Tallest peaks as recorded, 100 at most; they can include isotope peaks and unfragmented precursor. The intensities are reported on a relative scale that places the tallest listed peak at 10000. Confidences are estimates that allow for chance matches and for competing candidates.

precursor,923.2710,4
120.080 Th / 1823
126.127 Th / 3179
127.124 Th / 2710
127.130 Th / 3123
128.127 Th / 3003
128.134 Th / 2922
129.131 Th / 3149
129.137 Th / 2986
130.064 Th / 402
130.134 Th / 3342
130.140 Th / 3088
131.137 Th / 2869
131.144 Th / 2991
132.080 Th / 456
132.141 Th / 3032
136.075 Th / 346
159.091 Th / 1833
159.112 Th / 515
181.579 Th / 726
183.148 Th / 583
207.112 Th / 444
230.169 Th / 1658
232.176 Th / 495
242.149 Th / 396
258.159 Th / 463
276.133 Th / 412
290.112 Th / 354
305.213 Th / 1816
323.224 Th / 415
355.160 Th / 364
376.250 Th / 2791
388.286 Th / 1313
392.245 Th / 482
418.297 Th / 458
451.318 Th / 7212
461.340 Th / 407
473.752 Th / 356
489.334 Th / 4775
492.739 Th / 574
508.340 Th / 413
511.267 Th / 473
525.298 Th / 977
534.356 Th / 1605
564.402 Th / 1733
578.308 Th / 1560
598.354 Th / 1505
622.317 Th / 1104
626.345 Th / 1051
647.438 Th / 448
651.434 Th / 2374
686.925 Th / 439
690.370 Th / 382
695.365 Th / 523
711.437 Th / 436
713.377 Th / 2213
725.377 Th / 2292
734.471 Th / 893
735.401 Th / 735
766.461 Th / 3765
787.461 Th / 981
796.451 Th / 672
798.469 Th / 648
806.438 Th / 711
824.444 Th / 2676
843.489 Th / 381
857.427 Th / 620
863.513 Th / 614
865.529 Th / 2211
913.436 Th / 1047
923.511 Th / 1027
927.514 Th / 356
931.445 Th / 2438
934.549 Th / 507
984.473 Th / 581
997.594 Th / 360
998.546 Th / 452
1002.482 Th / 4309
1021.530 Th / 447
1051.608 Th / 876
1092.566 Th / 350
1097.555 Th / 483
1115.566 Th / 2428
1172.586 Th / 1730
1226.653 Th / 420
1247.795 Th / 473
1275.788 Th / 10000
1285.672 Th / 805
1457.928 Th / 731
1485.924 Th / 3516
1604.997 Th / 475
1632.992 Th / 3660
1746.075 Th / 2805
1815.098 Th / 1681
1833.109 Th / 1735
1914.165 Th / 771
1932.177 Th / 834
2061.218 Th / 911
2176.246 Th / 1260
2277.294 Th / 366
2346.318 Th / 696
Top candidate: [TMTpro]-AIPQEK[TMTpro]PIFLSVEDTSFQWVDSLK[TMTpro]
Confidence: near certain
PTMs: a TMTpro tag on the N-terminus, a TMTpro tag on K6 and a TMTpro tag on K24
Intensity explained: 67%
Bond coverage: 19 of 23
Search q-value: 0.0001
Protein match: Fatty acid synthase (Fasn, P19096)
Residues: 1400-1423
Neutral mass: 3689.055 Da
Order not shown by the fragments: P3-E5, S16-Q18
Fragment matches: 1275.788 b(6)+, 451.318 y(1)+, 489.334 b(2)+, 766.461 y(4)+, 1632.992 b(9)+, 1485.924 b(8)+, 130.134 reporter, 126.127 reporter, 129.131 reporter, 127.130 reporter, 130.140 reporter, 132.141 reporter, 128.127 reporter, 131.144 reporter, 129.137 reporter, 128.134 reporter, 131.137 reporter, 1746.075 b(10)+, 376.250 b(1)+, 127.124 reporter, 651.434 y(3)+, 865.529 y(5)+, 159.091 imm. W, 120.080 imm. F, 305.213 tag ion, 1833.109 b(11)+, 564.402 y(2)+, 1815.098 b(11)-H2O+, 2176.246 b(14)+, 787.461 PQEK[TMTpro] internal, 2061.218 b(13)+, 1051.608 y(6)+, 1932.177 b(12)+, 1914.165 b(12)-H2O+, 1457.928 a(8)+, 2346.318 b(16)-H2O+, 1604.997 a(9)+, 1247.795 a(6)+, 686.925 b(7)++, 276.133 FQ internal, 461.340 a(2)+, 843.489 b(5)+, 2277.294 b(15)+, 355.160 PQE internal, 997.594 PQEK[TMTpro]PI internal

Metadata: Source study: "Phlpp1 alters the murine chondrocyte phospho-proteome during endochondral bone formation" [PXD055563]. The sample was taken from Mus musculus. Experimental condition: material: chondrocytes; extract: total protein (unenriched); fraction: 11. The proteins underwent trypsin digestion. Spectrometer: Orbitrap Fusion Lumos.